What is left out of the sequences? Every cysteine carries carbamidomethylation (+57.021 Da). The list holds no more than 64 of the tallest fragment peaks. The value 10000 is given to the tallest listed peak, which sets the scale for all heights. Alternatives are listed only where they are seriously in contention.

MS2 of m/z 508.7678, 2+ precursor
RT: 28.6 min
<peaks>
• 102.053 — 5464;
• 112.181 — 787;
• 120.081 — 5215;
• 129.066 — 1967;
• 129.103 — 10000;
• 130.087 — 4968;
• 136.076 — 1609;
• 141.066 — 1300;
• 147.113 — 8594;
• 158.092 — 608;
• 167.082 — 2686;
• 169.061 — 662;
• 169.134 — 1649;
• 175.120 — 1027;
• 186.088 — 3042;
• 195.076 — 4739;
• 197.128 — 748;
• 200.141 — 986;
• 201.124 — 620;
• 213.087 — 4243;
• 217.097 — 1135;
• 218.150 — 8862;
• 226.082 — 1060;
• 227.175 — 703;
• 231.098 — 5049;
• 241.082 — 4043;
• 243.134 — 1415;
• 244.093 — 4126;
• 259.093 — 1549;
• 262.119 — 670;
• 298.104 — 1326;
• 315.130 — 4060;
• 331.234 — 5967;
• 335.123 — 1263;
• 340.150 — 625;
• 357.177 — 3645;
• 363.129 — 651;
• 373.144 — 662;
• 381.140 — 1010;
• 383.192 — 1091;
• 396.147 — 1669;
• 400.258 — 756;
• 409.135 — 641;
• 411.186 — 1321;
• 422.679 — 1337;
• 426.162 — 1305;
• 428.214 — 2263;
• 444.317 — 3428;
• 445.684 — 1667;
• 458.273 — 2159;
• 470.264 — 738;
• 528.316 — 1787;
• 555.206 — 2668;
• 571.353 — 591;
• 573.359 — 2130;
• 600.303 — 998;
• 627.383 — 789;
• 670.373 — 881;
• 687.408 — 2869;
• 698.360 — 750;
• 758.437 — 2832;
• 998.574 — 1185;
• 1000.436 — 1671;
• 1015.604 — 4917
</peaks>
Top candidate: EEANELLAK (high)
Modified residues: none | Formula: C43H73N11O17 | Mass error: +2.4 ppm | Backbone bonds with an ion: 7 of 8 | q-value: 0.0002 | Source protein: Fructose-bisphosphate aldolase class 1 (fda, S5ZL84) | Precursor neutral mass: 1015.521 Da
Annotation:
m/z 102.053: a1
m/z 129.103: y1-H2O
m/z 130.087: y1-NH3
m/z 147.113: y1
m/z 158.092: int. AN-CO
m/z 186.088: int. AN
m/z 200.141: y2-H2O
m/z 201.124: y2-NH3
m/z 218.150: y2
m/z 226.082: int. NE-H2O
m/z 227.175: int. LL
m/z 231.098: a2
m/z 241.082: b2-H2O
m/z 243.134: int. EL
m/z 244.093: int. NE
m/z 259.093: b2
m/z 315.130: int. EAN
m/z 331.234: y3
m/z 357.177: int. NEL
m/z 426.162: b4-H2O
m/z 428.214: int. ANEL
m/z 444.317: y4
m/z 470.264: int. NELL
m/z 555.206: b5-H2O
m/z 573.359: y5
m/z 670.373: y6-NH3
m/z 687.408: y6
m/z 758.437: y7

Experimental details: Sample conditions: organism: Treponema pedis; material: cell pellet. The protease used was trypsin. Instrument: Q Exactive.